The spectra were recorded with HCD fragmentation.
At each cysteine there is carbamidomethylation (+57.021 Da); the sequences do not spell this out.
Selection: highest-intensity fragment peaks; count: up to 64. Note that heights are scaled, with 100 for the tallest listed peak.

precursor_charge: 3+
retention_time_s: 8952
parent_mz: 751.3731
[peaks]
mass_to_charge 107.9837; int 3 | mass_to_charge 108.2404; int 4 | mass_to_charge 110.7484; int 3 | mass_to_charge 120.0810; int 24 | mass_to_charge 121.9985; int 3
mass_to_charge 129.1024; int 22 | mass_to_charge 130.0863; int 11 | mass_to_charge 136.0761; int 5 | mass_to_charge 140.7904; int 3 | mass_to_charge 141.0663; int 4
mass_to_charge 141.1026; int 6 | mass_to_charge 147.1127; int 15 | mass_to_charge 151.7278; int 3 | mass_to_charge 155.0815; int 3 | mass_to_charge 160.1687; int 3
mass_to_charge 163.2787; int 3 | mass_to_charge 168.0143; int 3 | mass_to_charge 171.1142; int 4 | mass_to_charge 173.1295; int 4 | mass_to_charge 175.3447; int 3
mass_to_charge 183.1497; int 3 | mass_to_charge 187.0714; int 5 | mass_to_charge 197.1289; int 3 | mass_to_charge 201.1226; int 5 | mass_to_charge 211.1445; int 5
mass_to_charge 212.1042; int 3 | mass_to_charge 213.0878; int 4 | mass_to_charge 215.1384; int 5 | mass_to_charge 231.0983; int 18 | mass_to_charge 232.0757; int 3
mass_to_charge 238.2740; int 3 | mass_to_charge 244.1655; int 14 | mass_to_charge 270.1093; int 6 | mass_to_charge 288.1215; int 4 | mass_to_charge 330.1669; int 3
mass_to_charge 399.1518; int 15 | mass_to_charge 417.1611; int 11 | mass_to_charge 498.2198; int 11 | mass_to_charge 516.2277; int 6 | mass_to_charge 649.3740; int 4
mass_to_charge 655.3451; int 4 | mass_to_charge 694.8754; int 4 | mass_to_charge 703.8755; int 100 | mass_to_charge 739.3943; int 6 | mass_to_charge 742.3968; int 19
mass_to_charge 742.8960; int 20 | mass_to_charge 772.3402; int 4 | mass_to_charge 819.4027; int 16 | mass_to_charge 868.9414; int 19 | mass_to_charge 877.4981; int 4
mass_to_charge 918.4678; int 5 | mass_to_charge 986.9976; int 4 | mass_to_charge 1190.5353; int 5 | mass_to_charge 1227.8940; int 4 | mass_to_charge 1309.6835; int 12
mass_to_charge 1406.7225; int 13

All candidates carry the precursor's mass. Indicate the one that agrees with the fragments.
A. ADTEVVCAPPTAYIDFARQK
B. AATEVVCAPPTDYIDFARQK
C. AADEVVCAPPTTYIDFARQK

A.

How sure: 0.99
Peaks accounted for: 703.8755 y12^2+ | 120.0810 immonium F | 129.1024 y1-H2O | 868.9414 y15^2+ | 231.0983 int TE | 819.4027 y14^2+ | 399.1518 b4-H2O | 147.1127 y1 | 1406.7225 y12 | 1309.6835 y11 | 498.2198 b5-H2O | 417.1611 b4 | 130.0863 y1-NH3 | 270.1093 b3-H2O | 516.2277 b5 | 739.3943 y13^2+ | 918.4678 y16^2+ | 187.0714 b2 | 136.0761 immonium Y | 877.4981 y7 | 649.3740 y5 | 655.3451 y11^2+ | 694.8754 y12-H2O^2+ | 213.0878 int TE-H2O | 288.1215 b3 | 232.0757 int CA | 330.1669 int TEV